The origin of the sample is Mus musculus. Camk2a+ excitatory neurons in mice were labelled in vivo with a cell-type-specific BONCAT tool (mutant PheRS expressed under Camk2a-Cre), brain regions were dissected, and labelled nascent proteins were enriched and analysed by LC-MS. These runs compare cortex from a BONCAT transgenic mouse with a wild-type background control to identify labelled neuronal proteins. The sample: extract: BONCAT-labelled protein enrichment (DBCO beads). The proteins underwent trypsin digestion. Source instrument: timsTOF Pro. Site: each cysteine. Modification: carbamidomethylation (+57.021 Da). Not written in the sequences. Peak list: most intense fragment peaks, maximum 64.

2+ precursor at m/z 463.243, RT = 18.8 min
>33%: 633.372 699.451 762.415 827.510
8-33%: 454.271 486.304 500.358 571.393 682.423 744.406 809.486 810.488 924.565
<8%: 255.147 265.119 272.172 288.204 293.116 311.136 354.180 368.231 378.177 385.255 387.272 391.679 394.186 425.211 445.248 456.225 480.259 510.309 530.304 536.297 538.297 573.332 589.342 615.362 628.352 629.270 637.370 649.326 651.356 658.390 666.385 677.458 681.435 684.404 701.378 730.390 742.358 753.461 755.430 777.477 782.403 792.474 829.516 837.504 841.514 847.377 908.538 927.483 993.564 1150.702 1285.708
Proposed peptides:
1. YEFTLPR: 0.99
Chemical formula: C44H64N10O12; Monoisotopic mass: 924.4705 Da; Matched intensity: 41%; Cleavages seen: 5 of 6; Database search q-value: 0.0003; Taxon: Mus musculus; Order not shown by the fragments: P6-R7
Fragment annotation: y2 272.172, y3 385.255, y4 486.304, y5 633.372, y6 762.415, b2 293.116, y2-NH3 255.147, y3-NH3 368.231, y5-H2O 615.362, y6-H2O 744.406, a2 265.119